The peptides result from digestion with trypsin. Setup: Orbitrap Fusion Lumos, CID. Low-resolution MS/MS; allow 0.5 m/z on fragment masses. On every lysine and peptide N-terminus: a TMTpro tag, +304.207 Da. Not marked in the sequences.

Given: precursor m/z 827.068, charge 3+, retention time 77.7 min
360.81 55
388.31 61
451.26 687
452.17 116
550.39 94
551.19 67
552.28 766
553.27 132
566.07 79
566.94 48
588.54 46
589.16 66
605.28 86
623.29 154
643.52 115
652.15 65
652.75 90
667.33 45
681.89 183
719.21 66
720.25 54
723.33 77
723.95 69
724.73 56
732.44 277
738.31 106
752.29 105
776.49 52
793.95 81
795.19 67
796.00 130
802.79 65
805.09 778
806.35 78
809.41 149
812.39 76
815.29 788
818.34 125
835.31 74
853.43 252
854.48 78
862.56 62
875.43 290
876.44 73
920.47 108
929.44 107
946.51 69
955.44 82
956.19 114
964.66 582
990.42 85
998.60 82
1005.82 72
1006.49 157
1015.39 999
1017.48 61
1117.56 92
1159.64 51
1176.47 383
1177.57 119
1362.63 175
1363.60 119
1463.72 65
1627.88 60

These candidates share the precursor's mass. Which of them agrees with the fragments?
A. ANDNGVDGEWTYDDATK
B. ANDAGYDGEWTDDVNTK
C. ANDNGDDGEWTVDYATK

Choice A, ANDNGVDGEWTYDDATK. Count the b and y ions that match: 16 for A, 3 for B and 9 for C.

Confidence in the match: 0.99
Peak annotations: 451.26 -> y1, 452.17 -> y1 M+1, 552.28 -> y2, 553.27 -> y2 M+1, 605.28 -> b3, 623.29 -> y3, 643.52 -> y8-H2O^2, 652.75 -> y8^2, 681.89 -> b10^2, 719.21 -> b4, 723.33 -> b11-H2O^2, 732.44 -> b11^2, 738.31 -> y4, 776.49 -> b5, 793.95 -> y11-H2O^2, 802.79 -> y11^2, 805.09 -> b12-H2O^2, 835.31 -> y5-H2O, 853.43 -> y5, 854.48 -> y5 M+1, 862.56 -> b13-H2O^2, 875.43 -> b6, 876.44 -> b6 M+1, 955.44 -> b15-H2O^2, 964.66 -> b15^2, 990.42 -> b7, 1005.82 -> b16-H2O^2, 1015.39 -> b16^2, 1117.56 -> y7, 1176.47 -> b9, 1177.57 -> b9 M+1, 1362.63 -> b10, 1363.60 -> b10 M+1, 1463.72 -> b11